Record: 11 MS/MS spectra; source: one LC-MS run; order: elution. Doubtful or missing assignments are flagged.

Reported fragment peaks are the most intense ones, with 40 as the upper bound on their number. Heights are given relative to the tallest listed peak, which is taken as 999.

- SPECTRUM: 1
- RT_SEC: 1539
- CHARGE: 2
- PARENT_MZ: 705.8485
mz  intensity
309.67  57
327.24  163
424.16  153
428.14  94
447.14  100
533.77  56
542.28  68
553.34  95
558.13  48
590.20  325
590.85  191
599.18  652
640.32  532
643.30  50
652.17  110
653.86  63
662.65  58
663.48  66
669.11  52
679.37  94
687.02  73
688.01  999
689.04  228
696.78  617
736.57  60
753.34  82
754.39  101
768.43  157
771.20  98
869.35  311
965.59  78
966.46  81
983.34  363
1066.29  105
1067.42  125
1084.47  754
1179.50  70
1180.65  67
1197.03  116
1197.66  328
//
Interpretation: NVLTNTQSENER[+6.0201]
Confidence: 99%
Precursor error: -1.3 ppm | Explained intensity: 64% | Species: Mus musculus
Annotated peaks: b3 = 327.24; y3 = 424.16; b4 = 428.14; y9-H2O²⁺ = 533.77; b5 = 542.28; y4 = 553.34; y10²⁺ = 599.18; y5 = 640.32; b6 = 643.30; prec-H2O²⁺ = 696.78; b7-H2O = 753.34; b7-NH3 = 754.39; y6 = 768.43; b7 = 771.20; y7 = 869.35; y8-H2O = 965.59; y8-NH3 = 966.46; y8 = 983.34; y9-NH3 = 1067.42; y9 = 1084.47; y10-H2O = 1179.50; y10 = 1197.66

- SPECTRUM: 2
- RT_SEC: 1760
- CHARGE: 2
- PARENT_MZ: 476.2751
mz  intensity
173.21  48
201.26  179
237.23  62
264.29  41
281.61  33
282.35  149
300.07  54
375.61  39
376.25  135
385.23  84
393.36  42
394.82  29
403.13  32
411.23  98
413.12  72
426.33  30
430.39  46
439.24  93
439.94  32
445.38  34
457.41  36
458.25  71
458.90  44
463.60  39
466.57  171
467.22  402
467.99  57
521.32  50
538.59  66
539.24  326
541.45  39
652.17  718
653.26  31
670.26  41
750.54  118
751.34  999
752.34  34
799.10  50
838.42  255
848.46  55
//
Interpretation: LSVLQEEK[+6.0201]
Confidence: 90%
Other candidates: ISVLQEEK[+6.0201] (confidence 10%)
Leucine and isoleucine cannot be told apart here.
Precursor error: -2.5 ppm | Explained intensity: 75%
Annotated peaks (first sequence): a2 = 173.21; b2 = 201.26; y2 or b3-H2O = 282.35; b3 = 300.07; y6²⁺ = 376.25; a4 = 385.23; y3 = 411.23; b4 = 413.12; prec-H2O²⁺ = 467.22; y4-H2O = 521.32; y4 = 539.24; b5 = 541.45; y5 = 652.17; b6 = 670.26; y6 = 751.34; y6 M+1 = 752.34; y7 = 838.42

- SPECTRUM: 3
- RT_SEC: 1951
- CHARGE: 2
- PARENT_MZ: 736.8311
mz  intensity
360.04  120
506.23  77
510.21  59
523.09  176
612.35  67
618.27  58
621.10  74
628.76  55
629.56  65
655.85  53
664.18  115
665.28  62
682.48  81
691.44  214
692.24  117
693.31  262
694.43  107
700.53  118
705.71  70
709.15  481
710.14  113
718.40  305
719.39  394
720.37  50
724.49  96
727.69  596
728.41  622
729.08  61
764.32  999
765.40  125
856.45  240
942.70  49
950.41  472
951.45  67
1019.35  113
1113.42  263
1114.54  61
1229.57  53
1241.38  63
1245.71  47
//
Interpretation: C[+57.0215]AQYWPQQEEK[+6.0201]
Confidence: 85%
Precursor error: -1.4 ppm | Explained intensity: 51% | Species: Mus musculus
Annotated peaks: b3 = 360.04; b4-NH3 = 506.23; b4 = 523.09; y9-H2O²⁺ = 612.35; b5 = 709.15; b5 M+1 = 710.14; prec-H2O²⁺ = 727.69; y6 = 764.32; y6 M+1 = 765.40; y7 = 950.41; y7 M+1 = 951.45; y8 = 1113.42; y8 M+1 = 1114.54; y9 = 1241.38

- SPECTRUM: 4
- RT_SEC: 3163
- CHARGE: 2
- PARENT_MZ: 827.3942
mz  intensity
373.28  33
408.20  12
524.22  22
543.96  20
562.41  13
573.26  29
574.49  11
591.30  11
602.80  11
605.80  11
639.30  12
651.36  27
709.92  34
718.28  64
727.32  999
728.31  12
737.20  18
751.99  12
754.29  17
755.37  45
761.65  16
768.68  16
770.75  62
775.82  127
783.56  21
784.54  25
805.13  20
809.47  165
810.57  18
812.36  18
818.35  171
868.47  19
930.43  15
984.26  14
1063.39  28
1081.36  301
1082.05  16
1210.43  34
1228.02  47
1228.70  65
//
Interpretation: LSPQFPSEEDSFHK[+6.0201]
Confidence: 99%
Precursor error: -2.4 ppm | Explained intensity: 68% | Species: Mus musculus
Annotated peaks: y4 = 524.22; b5 = 573.26; y12-H2O²⁺ = 718.28; y12²⁺ = 727.32; y13²⁺ = 770.75; prec-H2O²⁺ = 818.35; y9-H2O = 1063.39; y9 = 1081.36; y10-H2O = 1210.43; y10 = 1228.70

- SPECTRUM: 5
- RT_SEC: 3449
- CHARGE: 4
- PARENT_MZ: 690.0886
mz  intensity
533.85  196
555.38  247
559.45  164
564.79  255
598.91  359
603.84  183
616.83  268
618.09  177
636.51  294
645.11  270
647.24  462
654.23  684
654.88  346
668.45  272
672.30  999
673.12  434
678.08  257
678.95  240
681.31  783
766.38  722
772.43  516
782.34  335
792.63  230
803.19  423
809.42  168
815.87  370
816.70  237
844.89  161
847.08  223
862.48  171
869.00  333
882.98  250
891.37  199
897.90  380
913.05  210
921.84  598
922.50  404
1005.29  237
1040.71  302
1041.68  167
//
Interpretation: none found

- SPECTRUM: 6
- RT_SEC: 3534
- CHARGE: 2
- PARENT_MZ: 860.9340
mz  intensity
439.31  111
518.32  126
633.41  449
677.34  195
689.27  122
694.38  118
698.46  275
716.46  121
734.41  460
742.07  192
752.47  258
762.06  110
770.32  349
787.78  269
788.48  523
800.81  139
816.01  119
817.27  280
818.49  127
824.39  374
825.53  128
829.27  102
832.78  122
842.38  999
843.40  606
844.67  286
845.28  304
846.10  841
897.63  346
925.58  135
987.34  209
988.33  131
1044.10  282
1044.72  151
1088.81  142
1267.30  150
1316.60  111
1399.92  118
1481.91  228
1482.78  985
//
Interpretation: THPVEIFYTPEPER[+6.0201]
Confidence: 90%
Precursor error: -1.7 ppm | Explained intensity: 36% | Species: Mus musculus
Annotated peaks: y4-H2O = 518.32; y5 = 633.41; b6 = 677.34; y6-H2O = 716.46; y6 = 734.41; y12²⁺ = 742.07; b7 = 824.39; b7 M+1 = 825.53; y7 = 897.63; b8 = 987.34; b8 M+1 = 988.33; y8 = 1044.72; b9 = 1088.81; y12 = 1482.78

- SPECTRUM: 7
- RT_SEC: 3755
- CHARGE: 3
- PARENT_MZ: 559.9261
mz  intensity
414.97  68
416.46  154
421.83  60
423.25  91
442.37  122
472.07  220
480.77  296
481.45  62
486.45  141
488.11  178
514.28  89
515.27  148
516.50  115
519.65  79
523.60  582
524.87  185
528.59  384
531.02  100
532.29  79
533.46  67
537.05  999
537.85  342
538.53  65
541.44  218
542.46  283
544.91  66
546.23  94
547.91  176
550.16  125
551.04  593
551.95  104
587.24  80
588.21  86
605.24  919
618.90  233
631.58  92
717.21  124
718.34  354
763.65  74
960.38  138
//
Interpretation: GHFFVEDQIYC[+57.0215]EK[+6.0201]
Confidence: 99%
Precursor error: -2.1 ppm | Explained intensity: 41% | Species: Mus musculus
Annotated peaks: b8²⁺ = 480.77; y7²⁺ = 481.45; b9²⁺ = 537.05; y8²⁺ = 546.23; y4-H2O = 587.24; b5 or y4-NH3 = 588.21; y4 = 605.24; b10²⁺ = 618.90; b6 = 717.21; y5 = 718.34; b12²⁺ = 763.65; b8 = 960.38

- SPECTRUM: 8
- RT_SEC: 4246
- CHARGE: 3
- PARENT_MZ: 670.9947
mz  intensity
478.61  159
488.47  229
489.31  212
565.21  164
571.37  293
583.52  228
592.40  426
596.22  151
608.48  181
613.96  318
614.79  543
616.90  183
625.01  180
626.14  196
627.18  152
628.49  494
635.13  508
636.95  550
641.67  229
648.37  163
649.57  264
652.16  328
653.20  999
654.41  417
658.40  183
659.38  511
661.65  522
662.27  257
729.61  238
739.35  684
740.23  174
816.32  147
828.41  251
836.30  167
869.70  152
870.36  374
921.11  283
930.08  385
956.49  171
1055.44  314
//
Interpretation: MHLLYAVQGQMDEDVQK[+6.0201]
Confidence: 99%
Precursor error: -1.2 ppm | Explained intensity: 37% | Species: Mus musculus
Annotated peaks: b8²⁺ = 478.61; b10²⁺ = 571.37; y10²⁺ = 592.40; b11²⁺ = 636.95; y11²⁺ = 641.67; b5 = 658.40; y6 = 739.35; y6 M+1 = 740.23; b14²⁺ = 816.32; b7 = 828.41; y7 = 870.36; b16-H2O²⁺ = 921.11; b16²⁺ = 930.08; b8 = 956.49; y9 = 1055.44

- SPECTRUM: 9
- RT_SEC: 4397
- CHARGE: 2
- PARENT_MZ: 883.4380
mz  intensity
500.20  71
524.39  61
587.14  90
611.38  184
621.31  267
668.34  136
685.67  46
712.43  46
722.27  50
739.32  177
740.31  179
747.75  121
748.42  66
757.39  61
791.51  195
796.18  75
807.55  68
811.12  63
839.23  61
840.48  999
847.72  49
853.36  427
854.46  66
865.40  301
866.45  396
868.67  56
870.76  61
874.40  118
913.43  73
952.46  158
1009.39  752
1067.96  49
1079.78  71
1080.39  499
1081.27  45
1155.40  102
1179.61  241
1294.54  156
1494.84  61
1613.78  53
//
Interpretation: SPSAEDVAGVLESYHAK[+6.0201]
Confidence: 99%
Precursor error: -0.6 ppm | Explained intensity: 61% | Species: Mus musculus
Annotated peaks: y4 = 524.39; b6 = 587.14; y5 = 611.38; b7-H2O = 668.34; y13²⁺ = 712.43; y6-H2O = 722.27; b8-H2O = 739.32; y6 = 740.31; y14²⁺ = 747.75; b8 = 757.39; y15²⁺ = 791.51; b9-H2O = 796.18; y7 = 853.36; y7 M+1 = 854.46; prec-H2O²⁺ = 874.40; b10 = 913.43; y8 = 952.46; y9 = 1009.39; y10 = 1080.39; y10 M+1 = 1081.27; b12 = 1155.40; y11 = 1179.61; y12 = 1294.54; y14 = 1494.84; b16 = 1613.78

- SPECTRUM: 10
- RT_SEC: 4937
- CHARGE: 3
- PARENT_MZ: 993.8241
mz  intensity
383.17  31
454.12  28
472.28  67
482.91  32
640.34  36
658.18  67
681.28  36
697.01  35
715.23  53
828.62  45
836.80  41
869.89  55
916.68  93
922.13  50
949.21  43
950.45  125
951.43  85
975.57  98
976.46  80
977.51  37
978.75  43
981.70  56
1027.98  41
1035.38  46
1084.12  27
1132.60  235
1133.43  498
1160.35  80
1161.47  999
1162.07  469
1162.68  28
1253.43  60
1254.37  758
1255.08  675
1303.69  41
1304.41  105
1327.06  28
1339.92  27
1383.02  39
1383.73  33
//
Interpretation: ITSAVWGPLGEC[+57.0215]VIAGHESGELNQYSAK[+6.0201]
Confidence: 90%
Precursor error: -1.2 ppm | Explained intensity: 60% | Species: Mus musculus
Annotated peaks: b5-H2O = 454.12; b5 = 472.28; b6-H2O = 640.34; b6 = 658.18; b7 = 715.23; y23³⁺ = 836.80; y24³⁺ = 869.89; y26-H2O³⁺ or y26-NH3³⁺ = 916.68; y27-H2O³⁺ or y27-NH3³⁺ = 950.45; y19²⁺ = 1027.98; b22²⁺ = 1132.60; y21²⁺ = 1133.43; y22²⁺ = 1161.47; y23²⁺ = 1254.37; y24²⁺ = 1304.41; y26²⁺ = 1383.02

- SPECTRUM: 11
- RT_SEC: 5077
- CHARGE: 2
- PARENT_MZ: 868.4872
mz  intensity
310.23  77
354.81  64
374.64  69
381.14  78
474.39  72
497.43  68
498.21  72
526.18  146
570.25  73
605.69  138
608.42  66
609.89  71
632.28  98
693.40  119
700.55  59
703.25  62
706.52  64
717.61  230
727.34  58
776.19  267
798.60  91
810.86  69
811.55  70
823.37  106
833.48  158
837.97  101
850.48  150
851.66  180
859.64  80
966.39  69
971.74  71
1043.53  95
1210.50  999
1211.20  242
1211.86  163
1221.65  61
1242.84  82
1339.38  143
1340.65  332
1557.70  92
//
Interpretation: GLLIEPAANSYLLAER[+6.0201]
Confidence: 99%
Precursor error: -0.8 ppm | Explained intensity: 34% | Species: Mus musculus
Annotated peaks: y2 = 310.23; y3 = 381.14; a5 = 498.21; b5 = 526.18; y11²⁺ = 605.69; prec-H2O²⁺ = 859.64; b10 = 966.39; y11 = 1210.50; y12 = 1339.38

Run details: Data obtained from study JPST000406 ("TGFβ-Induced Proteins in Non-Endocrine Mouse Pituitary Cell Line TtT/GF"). Biological source: Mus musculus. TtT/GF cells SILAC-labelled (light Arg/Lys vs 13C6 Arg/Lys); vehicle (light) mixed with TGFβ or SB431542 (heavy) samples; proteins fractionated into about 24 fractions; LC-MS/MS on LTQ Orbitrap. Experimental condition: strain: TtT/GF; material: cultured cells; silac mix: vehicle (light) and TGFβ (heavy); fraction: fraction 5. Proteins were digested with trypsin. The mass spectrometer was LTQ Orbitrap. The fragment scans are low resolution (about ±0.5 m/z).